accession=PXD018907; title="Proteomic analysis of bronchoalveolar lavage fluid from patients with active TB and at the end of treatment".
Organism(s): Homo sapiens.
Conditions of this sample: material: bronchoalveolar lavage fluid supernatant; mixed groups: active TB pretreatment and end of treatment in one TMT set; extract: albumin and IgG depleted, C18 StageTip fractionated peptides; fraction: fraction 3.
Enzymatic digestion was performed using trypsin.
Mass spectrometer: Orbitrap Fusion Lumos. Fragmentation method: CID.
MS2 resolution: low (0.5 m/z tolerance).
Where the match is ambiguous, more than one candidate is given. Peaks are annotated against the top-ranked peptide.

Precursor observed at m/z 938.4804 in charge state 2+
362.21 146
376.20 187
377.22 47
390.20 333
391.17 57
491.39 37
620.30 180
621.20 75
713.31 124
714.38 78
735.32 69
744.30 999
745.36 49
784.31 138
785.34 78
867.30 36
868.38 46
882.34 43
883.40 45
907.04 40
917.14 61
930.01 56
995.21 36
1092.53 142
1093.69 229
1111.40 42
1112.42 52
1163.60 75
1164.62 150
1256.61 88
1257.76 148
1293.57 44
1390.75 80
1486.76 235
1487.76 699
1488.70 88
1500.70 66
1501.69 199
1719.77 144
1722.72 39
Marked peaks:
ion	m/z
y1	376.20
y2	491.39
y3	620.30
y4	735.32
y5	882.34
y7	1092.53
y8	1163.60
y11	1486.76
y11^2+	744.30
b1	390.20
b4	713.31
b5	784.31
b9	1256.61
b11	1500.70
a1	362.21
y1 isotope	377.22
b1 isotope	391.17
y3 isotope	621.20
b5 isotope	785.34
Top hit: (+229.16)-C(+57.02)PPEAPIFDEDK(+229.16) (prob. 0.99)
PTMs: a TMT 6/10/11-plex tag on the N-terminus, carbamidomethylation on C1 and a TMT 6/10/11-plex tag on K12
Chemical formula: C78[13C]8H132N16[15N]2O26S
Calculated mass: 1874.9490 Da
Species: Homo sapiens
Measured neutral mass: 1874.946 Da